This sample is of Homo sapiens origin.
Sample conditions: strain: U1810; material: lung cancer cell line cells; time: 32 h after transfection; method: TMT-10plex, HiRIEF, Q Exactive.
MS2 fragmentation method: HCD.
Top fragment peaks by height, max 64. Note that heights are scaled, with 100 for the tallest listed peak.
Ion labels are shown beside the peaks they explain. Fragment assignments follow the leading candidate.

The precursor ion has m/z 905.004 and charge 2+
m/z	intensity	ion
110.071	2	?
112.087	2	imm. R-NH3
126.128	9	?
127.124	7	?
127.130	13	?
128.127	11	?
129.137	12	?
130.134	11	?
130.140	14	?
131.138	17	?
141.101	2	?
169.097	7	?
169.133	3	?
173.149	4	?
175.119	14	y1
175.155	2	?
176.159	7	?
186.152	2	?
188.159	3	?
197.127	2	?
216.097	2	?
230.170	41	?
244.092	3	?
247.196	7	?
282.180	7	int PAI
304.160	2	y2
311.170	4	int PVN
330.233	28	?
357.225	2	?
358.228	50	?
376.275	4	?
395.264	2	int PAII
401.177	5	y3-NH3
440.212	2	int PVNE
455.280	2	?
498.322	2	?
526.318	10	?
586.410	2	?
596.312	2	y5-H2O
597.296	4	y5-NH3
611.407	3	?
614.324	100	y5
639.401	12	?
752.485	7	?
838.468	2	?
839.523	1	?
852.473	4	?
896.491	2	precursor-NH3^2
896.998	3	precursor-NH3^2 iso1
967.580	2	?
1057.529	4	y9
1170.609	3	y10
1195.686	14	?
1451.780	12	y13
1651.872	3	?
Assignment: TKQPAIISQLDPVNER
Posterior probability: 0.90
Close rivals: none
Modifications: none
Calculated monoisotopic mass: 1807.9792 Da
Intensity explained: 34%
Cleavages seen: 6 of 15
Taxon: Homo sapiens